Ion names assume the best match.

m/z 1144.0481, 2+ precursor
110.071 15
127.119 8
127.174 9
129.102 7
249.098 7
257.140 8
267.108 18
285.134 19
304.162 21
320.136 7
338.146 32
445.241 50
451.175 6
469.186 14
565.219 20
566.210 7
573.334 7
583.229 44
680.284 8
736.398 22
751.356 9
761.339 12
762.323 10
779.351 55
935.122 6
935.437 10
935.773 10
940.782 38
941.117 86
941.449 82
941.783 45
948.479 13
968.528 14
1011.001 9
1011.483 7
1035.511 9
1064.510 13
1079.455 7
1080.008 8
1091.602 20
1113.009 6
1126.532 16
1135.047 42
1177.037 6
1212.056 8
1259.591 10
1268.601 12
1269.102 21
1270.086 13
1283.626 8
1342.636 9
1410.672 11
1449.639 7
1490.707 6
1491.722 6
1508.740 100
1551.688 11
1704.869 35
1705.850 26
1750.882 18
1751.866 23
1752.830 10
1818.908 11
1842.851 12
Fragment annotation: 110.07 [immonium H], 129.10 [y1-H2O], 249.10 [b2-H2O], 267.11 [b2], 320.14 [b3-H2O], 338.15 [b3], 445.24 [y4], 451.18 [b4-H2O], 469.19 [b4], 565.22 [b5-H2O], 573.33 [y5], 583.23 [b5], 680.28 [b6], 736.40 [y6], 751.36 [a7], 761.34 [b7-H2O], 762.32 [b7-NH3], 779.35 [b7], 948.48 [y8], 1011.00 [y18^2], 1035.51 [y9], 1135.05 [precursor-H2O^2], 1283.63 [y11], 1491.72 [y13-NH3], 1508.74 [y13], 1551.69 [b14], 1704.87 [y15], 1818.91 [y16], 1842.85 [b16]
Likeliest peptide: EHAMNPVPQFTSPDYKPSNK
ID confidence: 0.99
Elemental formula: C101H151N27O32S | Calculated monoisotopic mass: 2286.0739 Da | Error: +3.4 ppm | Intensity explained: 49% | Cleavages seen: 12 of 19 | Precursor neutral mass: 2286.082 Da

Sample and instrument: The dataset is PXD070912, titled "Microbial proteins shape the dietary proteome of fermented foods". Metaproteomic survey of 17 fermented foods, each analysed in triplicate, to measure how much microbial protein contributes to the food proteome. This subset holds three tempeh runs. The sample: material: tempeh; extract: SDS lysate, S-Trap tryptic peptides. Proteins were cut into peptides with trypsin. Acquisition: HCD on Orbitrap Exploris 480.